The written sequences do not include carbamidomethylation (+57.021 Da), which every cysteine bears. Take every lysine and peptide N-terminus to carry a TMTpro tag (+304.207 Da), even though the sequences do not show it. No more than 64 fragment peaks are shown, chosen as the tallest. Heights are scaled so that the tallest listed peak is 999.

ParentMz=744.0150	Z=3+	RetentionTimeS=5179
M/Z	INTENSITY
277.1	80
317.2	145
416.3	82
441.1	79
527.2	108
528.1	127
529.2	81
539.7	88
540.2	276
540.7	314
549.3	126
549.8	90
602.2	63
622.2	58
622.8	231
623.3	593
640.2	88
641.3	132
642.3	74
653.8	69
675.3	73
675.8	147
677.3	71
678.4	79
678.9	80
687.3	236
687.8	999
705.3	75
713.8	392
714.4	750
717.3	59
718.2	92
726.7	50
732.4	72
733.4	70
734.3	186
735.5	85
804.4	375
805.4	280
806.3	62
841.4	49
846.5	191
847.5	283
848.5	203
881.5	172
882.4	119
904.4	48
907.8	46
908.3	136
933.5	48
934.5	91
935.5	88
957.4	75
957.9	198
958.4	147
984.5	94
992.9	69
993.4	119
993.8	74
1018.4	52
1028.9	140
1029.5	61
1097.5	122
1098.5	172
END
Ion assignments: 317.2 y3, 416.3 y4, 602.2 y5, 675.8 y12^2+, 677.3 b3, 713.8 b10^2+, 717.3 y6, 734.3 b4, 735.5 b4 13C, 804.4 y7, 881.5 b5, 882.4 b5 13C, 908.3 b13^2+, 957.9 b14^2+, 993.4 b15^2+, 1028.9 b16^2+
Putative peptide: GEWGFDGCNVSDWVAAR
ID confidence: 90%
Other candidates: nothing close
Modifications: only the fixed ones; Chemical formula: C92[13C]7H141N25[15N]2O30S; Theoretical neutral mass: 2229.0234 Da; Precursor mass error: -0.1 ppm; Matched intensity: 25%; Cleavages seen: 10 of 16; Species: Streptomyces formicae; Precursor neutral mass: 2229.023 Da

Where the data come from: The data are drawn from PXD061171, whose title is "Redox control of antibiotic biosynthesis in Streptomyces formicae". The sample was taken from Streptomyces formicae. The sample was digested using trypsin. Instrument: Orbitrap Eclipse; fragmentation: CID. Fragment tolerance: 0.5 m/z.